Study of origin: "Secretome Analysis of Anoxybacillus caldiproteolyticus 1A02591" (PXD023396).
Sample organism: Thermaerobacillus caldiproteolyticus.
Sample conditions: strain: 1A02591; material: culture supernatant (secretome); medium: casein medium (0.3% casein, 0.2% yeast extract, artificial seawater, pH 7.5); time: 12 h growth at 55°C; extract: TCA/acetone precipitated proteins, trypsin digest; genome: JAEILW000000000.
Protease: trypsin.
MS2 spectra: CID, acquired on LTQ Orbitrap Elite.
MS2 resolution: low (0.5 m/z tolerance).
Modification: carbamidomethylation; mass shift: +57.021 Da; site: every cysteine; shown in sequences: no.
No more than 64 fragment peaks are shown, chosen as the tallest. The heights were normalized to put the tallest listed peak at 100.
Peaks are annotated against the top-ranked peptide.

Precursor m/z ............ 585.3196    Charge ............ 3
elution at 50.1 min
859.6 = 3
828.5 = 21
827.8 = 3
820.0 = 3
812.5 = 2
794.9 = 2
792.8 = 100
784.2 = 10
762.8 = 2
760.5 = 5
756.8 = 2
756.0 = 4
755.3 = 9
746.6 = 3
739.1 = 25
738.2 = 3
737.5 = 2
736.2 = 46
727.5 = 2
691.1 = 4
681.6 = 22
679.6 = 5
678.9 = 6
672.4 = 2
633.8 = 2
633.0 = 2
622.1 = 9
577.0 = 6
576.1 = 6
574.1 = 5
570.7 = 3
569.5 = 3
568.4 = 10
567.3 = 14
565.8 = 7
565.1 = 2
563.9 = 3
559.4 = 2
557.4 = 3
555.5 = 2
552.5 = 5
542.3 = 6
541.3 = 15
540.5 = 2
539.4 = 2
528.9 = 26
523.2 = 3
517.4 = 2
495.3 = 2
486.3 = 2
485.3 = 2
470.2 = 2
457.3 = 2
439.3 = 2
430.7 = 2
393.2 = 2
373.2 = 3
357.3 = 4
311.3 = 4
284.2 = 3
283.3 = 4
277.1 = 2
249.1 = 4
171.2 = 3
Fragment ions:
* 357.3 = y3
* 485.3 = y4
* 622.1 = y11²⁺
* 678.9 = y12²⁺
* 736.2 = y13²⁺
* 792.8 = y14²⁺
* 528.9 = y14³⁺
* 171.2 = b2
* 495.3 = b5-NH3
* 739.1 = b14-H2O²⁺
Top hit: VALNNLNNTEADKPIK, firm
Elemental formula: C75H128N22O26 | Matched intensity: 47% | Cleavages seen: 6 of 15 | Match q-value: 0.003 | Protein's organism: Thermaerobacillus caldiproteolyticus | Observed mass: 1752.937 Da | Stretches of unproven order: V1-A2, L6-D12, P14-K16